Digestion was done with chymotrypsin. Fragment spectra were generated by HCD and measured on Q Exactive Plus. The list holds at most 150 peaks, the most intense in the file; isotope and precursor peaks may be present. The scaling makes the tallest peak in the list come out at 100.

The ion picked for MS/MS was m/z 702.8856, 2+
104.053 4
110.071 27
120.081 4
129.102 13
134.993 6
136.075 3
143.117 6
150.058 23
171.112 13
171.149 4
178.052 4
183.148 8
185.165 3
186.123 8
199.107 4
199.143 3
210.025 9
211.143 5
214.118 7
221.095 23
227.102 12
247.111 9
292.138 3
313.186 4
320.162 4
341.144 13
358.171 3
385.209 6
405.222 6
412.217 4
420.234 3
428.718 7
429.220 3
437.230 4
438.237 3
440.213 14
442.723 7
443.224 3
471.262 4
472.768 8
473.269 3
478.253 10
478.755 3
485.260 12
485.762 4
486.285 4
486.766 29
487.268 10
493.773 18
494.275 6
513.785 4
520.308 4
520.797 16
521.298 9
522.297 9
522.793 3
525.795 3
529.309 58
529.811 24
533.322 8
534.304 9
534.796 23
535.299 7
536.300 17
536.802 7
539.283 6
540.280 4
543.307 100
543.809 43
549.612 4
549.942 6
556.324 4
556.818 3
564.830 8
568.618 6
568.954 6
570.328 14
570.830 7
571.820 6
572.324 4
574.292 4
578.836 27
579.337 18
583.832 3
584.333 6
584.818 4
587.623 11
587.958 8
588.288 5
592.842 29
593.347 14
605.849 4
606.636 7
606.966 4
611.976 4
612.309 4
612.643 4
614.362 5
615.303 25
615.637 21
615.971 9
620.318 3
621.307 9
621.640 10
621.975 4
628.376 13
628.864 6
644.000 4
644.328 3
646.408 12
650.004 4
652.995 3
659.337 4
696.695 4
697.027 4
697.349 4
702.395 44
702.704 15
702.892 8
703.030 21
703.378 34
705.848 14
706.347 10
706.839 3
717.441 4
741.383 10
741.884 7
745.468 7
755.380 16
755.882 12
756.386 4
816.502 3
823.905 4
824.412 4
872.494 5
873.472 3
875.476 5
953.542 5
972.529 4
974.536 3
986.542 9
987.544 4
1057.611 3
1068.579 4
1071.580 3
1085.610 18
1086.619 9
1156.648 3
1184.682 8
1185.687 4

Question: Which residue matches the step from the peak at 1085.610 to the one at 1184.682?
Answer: Measured gap 99.072 versus residue mass 99.068: a match to valine (V).

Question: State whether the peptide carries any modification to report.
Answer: The answer is no.

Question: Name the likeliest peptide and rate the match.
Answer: LPGHKLPENVVAM (0.99)

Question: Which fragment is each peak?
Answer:
- b10 2+, 543.307
- b10 2+ iso1, 543.809
- b11 2+, 592.842
- H immonium, 110.071
- y1, 150.058
- y2, 221.095
- b10-NH3 2+, 534.796
- b9 2+, 493.773
- b10, 1085.610
- PENV internal, 440.213
- b11 2+ iso1, 593.347
- PEN internal, 341.144
- b6, 646.408
- b9-NH3 2+, 485.260
- b10-H2O 2+, 534.304
- b10 iso1, 1086.619
- b9, 986.542
- b5, 533.322
- a2, 183.148
- b11, 1184.682
- b10-NH3 2+ iso1, 535.299
- b11-NH3 2+, 584.333
- PENVV internal, 539.283
- b4, 405.222
- b9 2+ iso1, 494.275
- b2, 211.143
- b8, 872.494
- b9-NH3 2+ iso1, 485.762
- b9 iso1, 987.544
- y3, 320.162
- NVV internal, 313.186
- b11 iso1, 1185.687
- b10-NH3, 1068.579
- M immonium, 104.053
- a10, 1057.611
- PGH internal, 292.138
- b11-H2O 2+, 583.832
- PGHK internal, 420.234

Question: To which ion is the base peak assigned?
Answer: m/z 543.307 is identified as b10 2+, representing the first 10 residues (LPGHKLPENV), charge 2+.

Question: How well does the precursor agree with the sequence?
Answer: By calculation the m/z is 702.8870, which means an error of -2.0 ppm.